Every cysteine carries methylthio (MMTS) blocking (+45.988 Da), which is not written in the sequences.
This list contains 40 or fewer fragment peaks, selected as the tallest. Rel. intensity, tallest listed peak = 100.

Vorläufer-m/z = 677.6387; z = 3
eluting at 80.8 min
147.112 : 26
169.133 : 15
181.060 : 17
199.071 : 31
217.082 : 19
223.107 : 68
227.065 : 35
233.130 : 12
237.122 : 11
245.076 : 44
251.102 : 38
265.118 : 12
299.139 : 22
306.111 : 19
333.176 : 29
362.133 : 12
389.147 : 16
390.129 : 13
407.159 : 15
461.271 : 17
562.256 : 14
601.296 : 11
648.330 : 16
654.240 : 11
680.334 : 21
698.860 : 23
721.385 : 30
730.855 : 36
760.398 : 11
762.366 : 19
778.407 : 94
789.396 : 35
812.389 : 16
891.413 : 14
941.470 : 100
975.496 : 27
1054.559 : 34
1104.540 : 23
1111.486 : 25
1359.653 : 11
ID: EDYYTGTM(ox)IYGPYKGEK
Certainty: 99%
Theoretical neutral mass: 2029.8979 Da
Bonds covered: 12 of 16
Neutral mass: 2029.894 Da
Peak assignments: y1 147.112; a2 217.082; b2-H2O 227.065; int(YT-CO) 237.122; b2 245.076; int(YT) 265.118; int(GTM(ox)) 306.111; y3 333.176; b3-H2O 390.129; int(TGTM(ox)) 407.159; y4 461.271; y10++ 601.296; y12-CH4SO++ 648.330; b5-H2O 654.240; y12++ 680.334; y13-CH4SO++ 698.860; y6 721.385; y13++ 730.855; y7-H2O 760.398; y7 778.407; y14++ 812.389; y8 941.470; y9 1054.559; y12 1359.653

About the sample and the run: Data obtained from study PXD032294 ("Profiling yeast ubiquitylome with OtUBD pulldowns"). Sample origin: Saccharomyces cerevisiae. Recorded for this sample: material: whole cell lysate, affinity pulldown eluate; medium: YPD; time: mid-exponential phase. For digestion, trypsin was used. The instrument used was Q Exactive.